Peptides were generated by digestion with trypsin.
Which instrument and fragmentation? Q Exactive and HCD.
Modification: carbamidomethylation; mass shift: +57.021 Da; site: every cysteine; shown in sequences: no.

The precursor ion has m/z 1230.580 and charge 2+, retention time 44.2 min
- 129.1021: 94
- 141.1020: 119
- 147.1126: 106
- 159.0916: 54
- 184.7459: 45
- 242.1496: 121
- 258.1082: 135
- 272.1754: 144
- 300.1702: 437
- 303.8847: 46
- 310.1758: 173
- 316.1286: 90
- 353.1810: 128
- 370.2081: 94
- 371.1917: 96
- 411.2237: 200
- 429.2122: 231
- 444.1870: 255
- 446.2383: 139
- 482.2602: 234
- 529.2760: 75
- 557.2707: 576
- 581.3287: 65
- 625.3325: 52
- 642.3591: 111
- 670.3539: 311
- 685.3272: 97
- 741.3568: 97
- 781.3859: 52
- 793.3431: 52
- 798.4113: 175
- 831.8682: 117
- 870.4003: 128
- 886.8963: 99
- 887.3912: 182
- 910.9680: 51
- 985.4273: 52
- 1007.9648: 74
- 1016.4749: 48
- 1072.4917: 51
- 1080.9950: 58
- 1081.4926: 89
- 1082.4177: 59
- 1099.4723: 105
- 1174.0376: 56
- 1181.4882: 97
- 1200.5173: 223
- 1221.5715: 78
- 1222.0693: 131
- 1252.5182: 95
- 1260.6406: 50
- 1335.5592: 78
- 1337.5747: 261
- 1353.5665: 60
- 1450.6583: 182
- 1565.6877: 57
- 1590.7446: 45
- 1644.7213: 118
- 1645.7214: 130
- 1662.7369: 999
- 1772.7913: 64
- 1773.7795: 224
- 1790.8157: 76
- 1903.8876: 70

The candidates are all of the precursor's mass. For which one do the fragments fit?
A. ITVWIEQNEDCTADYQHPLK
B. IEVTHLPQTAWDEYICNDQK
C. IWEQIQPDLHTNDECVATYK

IWEQIQPDLHTNDECVATYK (C). Totals of matched b and y ions: 2 for A, 2 for B and 26 for C.

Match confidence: 99%
Fragment matches:
y1: 147.1126
y2: 310.1758
y3: 411.2237
y4: 482.2602
y5: 581.3287
y6: 741.3568
y7: 870.4003
y8: 985.4273
y9: 1099.4723
y10: 1200.5173
y11: 1337.5747
y12: 1450.6583
y13: 1565.6877
y14: 1662.7369
y14++: 831.8682
y16: 1903.8876
y17++: 1016.4749
y18++: 1080.9950
y19++: 1174.0376
b2: 300.1702
b3: 429.2122
b4: 557.2707
b5: 670.3539
b6: 798.4113
b10: 1260.6406
b13: 1590.7446
y1-H2O: 129.1021
y14-H2O: 1644.7213
y14-NH3: 1645.7214
y15-H2O: 1772.7913
y15-NH3: 1773.7795
y15-H2O++: 886.8963
y15-NH3++: 887.3912
y17-NH3++: 1007.9648
y18-NH3++: 1072.4917
b6-NH3: 781.3859
a2: 272.1754
a4: 529.2760
a5: 642.3591
parent-H2O++: 1221.5715
parent-NH3++: 1222.0693
int QI: 242.1496
int EQ: 258.1082
int WE: 316.1286
int EQI-H2O: 353.1810
int QIQ: 370.2081
int EQI: 371.1917
int WEQ: 444.1870
imm(W): 159.0916
y18++ isotope: 1081.4926